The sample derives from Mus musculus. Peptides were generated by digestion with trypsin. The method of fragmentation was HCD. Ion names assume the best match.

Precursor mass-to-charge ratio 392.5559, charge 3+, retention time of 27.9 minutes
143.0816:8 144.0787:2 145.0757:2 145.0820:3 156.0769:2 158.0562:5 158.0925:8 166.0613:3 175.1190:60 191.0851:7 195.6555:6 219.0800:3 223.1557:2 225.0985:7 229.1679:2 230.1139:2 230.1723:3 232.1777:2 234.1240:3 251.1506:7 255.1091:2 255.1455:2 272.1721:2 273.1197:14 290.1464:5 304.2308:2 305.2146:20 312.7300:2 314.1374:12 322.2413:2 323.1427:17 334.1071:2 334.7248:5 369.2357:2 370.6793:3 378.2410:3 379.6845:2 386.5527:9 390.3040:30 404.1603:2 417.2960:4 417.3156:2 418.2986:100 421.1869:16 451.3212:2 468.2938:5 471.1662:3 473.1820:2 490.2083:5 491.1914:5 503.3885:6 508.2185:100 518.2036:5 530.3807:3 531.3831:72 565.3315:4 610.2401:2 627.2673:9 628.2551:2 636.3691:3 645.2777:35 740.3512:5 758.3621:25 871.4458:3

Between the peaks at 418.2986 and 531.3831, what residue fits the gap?
Difference 113.0845, in line with leucine or isoleucine (L/I) (residue mass 113.0841).

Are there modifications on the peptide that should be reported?
Yes. Reportable: a TMTpro tag on the N-terminus.

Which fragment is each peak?
| m/z | ion |
|---|---|
| 175.1190 | y1 |
| 290.1464 | y2 |
| 421.1869 | y3 |
| 508.2185 | y4 |
| 645.2777 | y5 |
| 323.1427 | y5++ |
| 758.3621 | y6 |
| 379.6845 | y6++ |
| 418.2986 | b1 |
| 531.3831 | b2 |
| 334.7248 | b3++ |
| 378.2410 | b4++ |
| 158.0925 | y1-NH3 |
| 273.1197 | y2-NH3 |
| 404.1603 | y3-NH3 |
| 490.2083 | y4-H2O |
| 491.1914 | y4-NH3 |
| 627.2673 | y5-H2O |
| 628.2551 | y5-NH3 |
| 314.1374 | y5-H2O++ |
| 740.3512 | y6-H2O |
| 370.6793 | y6-H2O++ |
| 369.2357 | b4-H2O++ |
| 390.3040 | a1 |
| 503.3885 | a2 |
| 386.5527 | prec-H2O+++ |
| 191.0851 | int(SM-CO) |
| 219.0800 | int(SM) |
| 223.1557 | int(LH-CO) |
| 225.0985 | int(HS) |
| 251.1506 | int(LH) |
| 334.1071 | int(SMD) |
| 471.1662 | int(HSMD) |
| 305.2146 | whole tag |

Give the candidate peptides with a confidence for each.
* [TMTpro]-ILHSMDR, probability 0.99